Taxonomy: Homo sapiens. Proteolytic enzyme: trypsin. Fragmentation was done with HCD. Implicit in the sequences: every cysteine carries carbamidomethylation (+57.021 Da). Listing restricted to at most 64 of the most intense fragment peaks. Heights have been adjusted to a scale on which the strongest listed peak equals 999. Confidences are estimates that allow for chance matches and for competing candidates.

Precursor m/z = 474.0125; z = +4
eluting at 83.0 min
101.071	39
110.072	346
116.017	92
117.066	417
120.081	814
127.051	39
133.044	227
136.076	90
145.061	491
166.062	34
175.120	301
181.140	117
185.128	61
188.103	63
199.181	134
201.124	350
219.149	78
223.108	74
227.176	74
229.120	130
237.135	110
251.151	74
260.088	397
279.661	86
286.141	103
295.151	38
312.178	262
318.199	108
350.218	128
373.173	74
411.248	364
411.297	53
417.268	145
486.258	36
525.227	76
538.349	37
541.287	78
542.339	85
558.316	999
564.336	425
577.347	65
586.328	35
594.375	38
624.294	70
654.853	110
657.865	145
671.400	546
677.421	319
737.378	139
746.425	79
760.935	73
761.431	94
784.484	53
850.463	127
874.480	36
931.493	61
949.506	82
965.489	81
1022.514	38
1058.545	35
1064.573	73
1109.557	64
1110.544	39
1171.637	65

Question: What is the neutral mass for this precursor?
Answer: 1892.021 Da = 4 × (m/z − 1.00728).

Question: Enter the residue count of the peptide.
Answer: Number of residues: 16.

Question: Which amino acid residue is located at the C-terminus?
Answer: Residue: arginine (R).

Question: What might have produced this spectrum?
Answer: SGDLLVHLNCLLFVHR [0.99]

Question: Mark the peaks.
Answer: y1 175.120, y2 312.178, y3 411.248, y4 558.316, y4++ 279.661, y5 671.400, y6 784.484, y8 1058.545, y9 1171.637, y9++ 586.328, y10++ 654.853, y12++ 760.935, b2 145.061, b3 260.088, b4 373.173, b5 486.258, b9 949.506, b10 1109.557, y2-NH3 295.151, y4-NH3 541.287, b2-H2O 127.051, b9-H2O 931.493, a2 117.066, int. LL-CO 199.181, int. DL-CO 201.124, int. LL 227.176, int. DL 229.120, int. VH 237.135, int. HL 251.151, int. GDL 286.141, int. LVH 350.218, int. HLNC 525.227, imm(H) 110.072, imm(F) 120.081, imm(C(cam)) 133.044, y12++ iso1 761.431

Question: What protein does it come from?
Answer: Centromere protein W (CENPW, Q5EE01), residues 38 to 53.

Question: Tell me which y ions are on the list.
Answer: y1, y2, y3, y4, y5, y6, y8, y9, y10 and y12.